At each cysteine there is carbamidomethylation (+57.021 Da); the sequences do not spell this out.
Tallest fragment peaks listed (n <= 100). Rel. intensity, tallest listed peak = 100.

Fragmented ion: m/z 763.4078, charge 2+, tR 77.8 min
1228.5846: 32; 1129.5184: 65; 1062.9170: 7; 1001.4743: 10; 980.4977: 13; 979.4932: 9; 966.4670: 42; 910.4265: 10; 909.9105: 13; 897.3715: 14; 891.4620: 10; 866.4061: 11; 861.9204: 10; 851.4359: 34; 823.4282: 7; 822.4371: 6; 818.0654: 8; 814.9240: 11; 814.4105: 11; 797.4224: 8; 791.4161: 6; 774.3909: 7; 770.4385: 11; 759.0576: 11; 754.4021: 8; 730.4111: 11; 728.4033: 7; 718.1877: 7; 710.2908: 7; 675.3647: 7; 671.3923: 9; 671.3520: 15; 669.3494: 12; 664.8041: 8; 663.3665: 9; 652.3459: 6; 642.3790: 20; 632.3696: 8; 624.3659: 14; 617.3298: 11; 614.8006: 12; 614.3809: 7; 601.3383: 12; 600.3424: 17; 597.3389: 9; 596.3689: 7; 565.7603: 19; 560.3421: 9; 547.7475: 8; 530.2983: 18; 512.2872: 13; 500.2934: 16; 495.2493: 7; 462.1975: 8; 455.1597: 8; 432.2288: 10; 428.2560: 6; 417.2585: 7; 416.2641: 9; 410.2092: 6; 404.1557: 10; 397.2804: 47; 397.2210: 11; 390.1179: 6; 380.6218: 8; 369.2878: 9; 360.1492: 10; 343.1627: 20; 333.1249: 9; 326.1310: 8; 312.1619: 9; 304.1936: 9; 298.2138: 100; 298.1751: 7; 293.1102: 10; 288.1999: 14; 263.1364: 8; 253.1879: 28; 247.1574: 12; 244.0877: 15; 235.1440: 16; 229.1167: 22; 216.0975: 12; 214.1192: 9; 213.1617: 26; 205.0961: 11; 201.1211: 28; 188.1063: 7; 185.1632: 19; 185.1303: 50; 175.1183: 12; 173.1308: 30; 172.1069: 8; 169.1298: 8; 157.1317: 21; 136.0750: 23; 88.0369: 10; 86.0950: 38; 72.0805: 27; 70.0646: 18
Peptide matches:
1) ALLVYDSFSNQLR, probability 99%
Modifications: none; Calculated mass: 1524.7936 Da; Error: +4.8 ppm; Intensity explained: 43%; Cleavages seen: 10 of 12; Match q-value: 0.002; Neutral mass: 1524.801 Da; Peptide ends: one end was not made by the enzyme; Residues the ladder does not order: A1-L2, S7-F8
Assignments:
72.0805 → imm V
86.0950 → imm L/I
136.0750 → imm Y
157.1317 → a2
175.1183 → y1
185.1303 → b2
235.1440 → int VY-CO
263.1364 → int VY
288.1999 → y2
298.2138 → b3
369.2878 → a4
397.2804 → b4
416.2641 → y3
530.2983 → y4
560.3421 → b5
614.8006 → y10(2+)
617.3298 → y5
671.3520 → y11(2+)
675.3647 → b6
754.4021 → parent-H2O(2+)
851.4359 → y7
891.4620 → b8-H2O
966.4670 → y8
1129.5184 → y9
1228.5846 → y10

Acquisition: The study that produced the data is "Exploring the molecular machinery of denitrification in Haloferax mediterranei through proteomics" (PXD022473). Sample organism: Haloferax mediterranei ATCC 33500. Enzyme: trypsin. Fragmentation was done with CID.